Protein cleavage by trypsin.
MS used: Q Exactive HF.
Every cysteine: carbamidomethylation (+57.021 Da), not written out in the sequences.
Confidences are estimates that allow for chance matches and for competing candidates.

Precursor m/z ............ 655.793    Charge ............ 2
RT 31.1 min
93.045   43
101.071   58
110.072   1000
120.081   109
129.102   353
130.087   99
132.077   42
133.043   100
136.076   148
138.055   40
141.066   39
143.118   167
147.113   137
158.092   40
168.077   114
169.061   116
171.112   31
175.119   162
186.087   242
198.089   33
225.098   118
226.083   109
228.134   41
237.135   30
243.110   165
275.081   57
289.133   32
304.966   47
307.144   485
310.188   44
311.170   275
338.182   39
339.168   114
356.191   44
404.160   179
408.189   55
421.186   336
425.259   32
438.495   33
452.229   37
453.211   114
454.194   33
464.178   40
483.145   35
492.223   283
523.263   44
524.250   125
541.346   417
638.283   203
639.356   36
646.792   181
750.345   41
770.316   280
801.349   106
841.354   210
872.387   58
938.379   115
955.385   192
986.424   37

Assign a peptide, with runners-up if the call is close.
QGGLNADYANCK (confidence 99%)

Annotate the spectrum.
147.113 y1, 307.144 y2, 421.186 y3, 492.223 y4, 770.316 y6, 841.354 y7, 955.385 y8, 186.087 b2, 243.110 b3, 356.191 b4, 129.102 y1-H2O, 130.087 y1-NH3, 289.133 y2-H2O, 404.160 y3-NH3, 938.379 y8-NH3, 168.077 b2-H2O, 169.061 b2-NH3, 225.098 b3-H2O, 226.083 b3-NH3, 338.182 b4-H2O, 339.168 b4-NH3, 452.229 b5-H2O, 453.211 b5-NH3, 523.263 b6-H2O, 524.250 b6-NH3, 638.283 b7-H2O, 801.349 b8-H2O, 872.387 b9-H2O, 986.424 b10-H2O, 101.071 a1, 158.092 a2, 646.792 parent-H2O++, 143.118 internal-GL-CO, 171.112 internal-GL, 228.134 internal-LN, 275.081 internal-NC, 464.178 internal-NADY, 133.043 immonium C(cam), 136.076 immonium Y

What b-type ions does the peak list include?
b2, b3 and b4.

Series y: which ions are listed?
y1, y2, y3, y4, y6, y7 and y8.